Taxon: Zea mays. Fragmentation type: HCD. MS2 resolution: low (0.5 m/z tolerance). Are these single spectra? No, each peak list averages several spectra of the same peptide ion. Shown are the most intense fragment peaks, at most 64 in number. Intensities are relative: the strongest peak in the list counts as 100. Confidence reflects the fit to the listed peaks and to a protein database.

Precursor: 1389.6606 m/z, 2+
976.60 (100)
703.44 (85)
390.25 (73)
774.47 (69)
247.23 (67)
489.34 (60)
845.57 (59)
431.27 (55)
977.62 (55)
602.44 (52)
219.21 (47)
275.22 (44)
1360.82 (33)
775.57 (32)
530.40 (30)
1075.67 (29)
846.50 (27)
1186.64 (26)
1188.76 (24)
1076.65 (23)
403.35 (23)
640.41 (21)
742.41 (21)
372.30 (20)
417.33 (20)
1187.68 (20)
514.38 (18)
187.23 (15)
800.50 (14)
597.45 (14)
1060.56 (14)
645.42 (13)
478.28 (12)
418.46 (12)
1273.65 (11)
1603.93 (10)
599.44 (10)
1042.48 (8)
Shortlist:
  FVIAVDDENGDNEGDLVMAATLVDQK (confidence 99%)
Monoisotopic mass: 2777.3066 Da
Cleavages seen: 17 of 25
Stretches of unproven order: F1-V2, I3-A4, D7-G10, N12-E13, G14-D15, Q25-K26
Peak assignments:
275.22,y2+
390.25,y3+
489.34,y4+
602.44,y5+
703.44,y6+
774.47,y7+
845.57,y8+
976.60,y9+
1075.67,y10+
1188.76,y11+
1360.82,y13+
1603.93,y15+
247.23,b2+
431.27,b4+
530.40,b5+
645.42,b6+
1060.56,b10+
372.30,y3-H2O+
742.41,b7-H2O+
1042.48,b10-H2O+
219.21,a2+
403.35,a4+
775.57,y7+ isotope
846.50,y8+ isotope
977.62,y9+ isotope
1076.65,y10+ isotope